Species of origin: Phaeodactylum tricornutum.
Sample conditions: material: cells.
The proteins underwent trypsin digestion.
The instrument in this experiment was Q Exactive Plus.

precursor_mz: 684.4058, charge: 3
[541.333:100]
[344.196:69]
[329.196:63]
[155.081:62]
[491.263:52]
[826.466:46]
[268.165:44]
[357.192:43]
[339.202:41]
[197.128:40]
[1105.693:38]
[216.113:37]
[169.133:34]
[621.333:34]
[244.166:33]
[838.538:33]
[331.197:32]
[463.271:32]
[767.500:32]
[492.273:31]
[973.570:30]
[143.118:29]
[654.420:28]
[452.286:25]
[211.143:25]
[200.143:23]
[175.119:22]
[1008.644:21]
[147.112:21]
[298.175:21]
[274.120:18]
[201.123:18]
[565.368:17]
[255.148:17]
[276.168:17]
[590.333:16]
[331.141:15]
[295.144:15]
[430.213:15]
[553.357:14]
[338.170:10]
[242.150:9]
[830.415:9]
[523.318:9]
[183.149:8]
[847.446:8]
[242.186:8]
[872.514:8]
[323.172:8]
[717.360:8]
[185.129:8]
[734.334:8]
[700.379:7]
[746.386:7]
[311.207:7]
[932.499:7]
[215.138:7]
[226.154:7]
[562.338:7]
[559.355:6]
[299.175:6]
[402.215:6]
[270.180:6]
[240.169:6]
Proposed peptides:
- [+57.0215]-WLPVFFVPGLALLPLSPK | 70%
Peak labels: y1 (147.112), a1 (216.113), y2-H2O (226.154), int. GLA (242.150), y2 (244.166), int. PGL (268.165), int. PLS (298.175), a2 (329.196), y3 (331.197), int. PGLA (339.202), int. PVF (344.196), b2 (357.192), int. PGLAL (452.286), int. PVFF (491.263), y5-H2O (523.318), y5 (541.333), y11++ (553.357), int. PGLALL (565.368), int. PVFFV (590.333), y6 (654.420), b5 (700.379), y7 (767.500), y8 (838.538), b6 (847.446), y10 (1008.644), y11 (1105.693)